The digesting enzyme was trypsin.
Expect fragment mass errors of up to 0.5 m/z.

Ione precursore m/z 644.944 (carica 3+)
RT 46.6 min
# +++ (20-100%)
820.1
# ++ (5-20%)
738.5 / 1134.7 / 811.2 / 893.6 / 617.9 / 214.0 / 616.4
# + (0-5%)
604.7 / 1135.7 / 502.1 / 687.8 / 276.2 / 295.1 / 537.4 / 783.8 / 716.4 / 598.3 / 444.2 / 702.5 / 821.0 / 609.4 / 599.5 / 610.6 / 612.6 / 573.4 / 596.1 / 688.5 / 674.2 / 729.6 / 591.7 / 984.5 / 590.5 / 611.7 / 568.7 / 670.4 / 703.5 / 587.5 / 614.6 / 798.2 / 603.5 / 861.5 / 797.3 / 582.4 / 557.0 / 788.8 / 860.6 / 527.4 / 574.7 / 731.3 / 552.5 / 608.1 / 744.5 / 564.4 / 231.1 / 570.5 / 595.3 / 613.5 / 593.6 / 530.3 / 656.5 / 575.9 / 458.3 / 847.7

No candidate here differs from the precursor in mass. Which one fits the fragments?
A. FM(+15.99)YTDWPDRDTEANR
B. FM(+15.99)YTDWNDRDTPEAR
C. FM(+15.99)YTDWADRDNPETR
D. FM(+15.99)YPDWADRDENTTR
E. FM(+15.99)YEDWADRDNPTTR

C, peptide FM(+15.99)YTDWADRDNPETR.

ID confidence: 99%
Interpreted peaks:
* 276.2 = y2
* 295.1 = b2
* 444.2 = y7++
* 537.4 = y9++
* 596.1 = y14+++
* 598.3 = y5-H2O
* 616.4 = y5
* 674.2 = b5
* 687.8 = y11++
* 716.4 = b11++
* 738.5 = y12++
* 811.2 = y13-H2O++
* 820.1 = y13++
* 893.6 = y14++
* 984.5 = y8-H2O